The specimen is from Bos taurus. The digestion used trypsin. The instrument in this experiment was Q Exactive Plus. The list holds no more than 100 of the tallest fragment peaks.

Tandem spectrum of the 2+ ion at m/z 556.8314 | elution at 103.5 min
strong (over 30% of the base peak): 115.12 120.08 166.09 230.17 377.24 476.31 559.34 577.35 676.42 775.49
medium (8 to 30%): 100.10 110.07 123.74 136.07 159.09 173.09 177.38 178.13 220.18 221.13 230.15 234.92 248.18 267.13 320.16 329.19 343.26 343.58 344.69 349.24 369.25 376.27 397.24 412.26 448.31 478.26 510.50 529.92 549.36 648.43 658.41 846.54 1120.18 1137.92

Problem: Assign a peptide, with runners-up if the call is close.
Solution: (+229.16)-FVTVVATF
Est. probability: 99%
Competing matches: -

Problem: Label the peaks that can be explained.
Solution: y1 at 166.09, y2 at 267.13, b1 at 377.24, b2 at 476.31, b3 at 577.35, b4 at 676.42, b5 at 775.49, y3-H2O at 320.16, b3-H2O at 559.34, b4-H2O at 658.41, a1 at 349.24, a2 at 448.31, a3 at 549.36, a4 at 648.43, internal AT at 173.09, immonium F at 120.08, tag ion at 230.17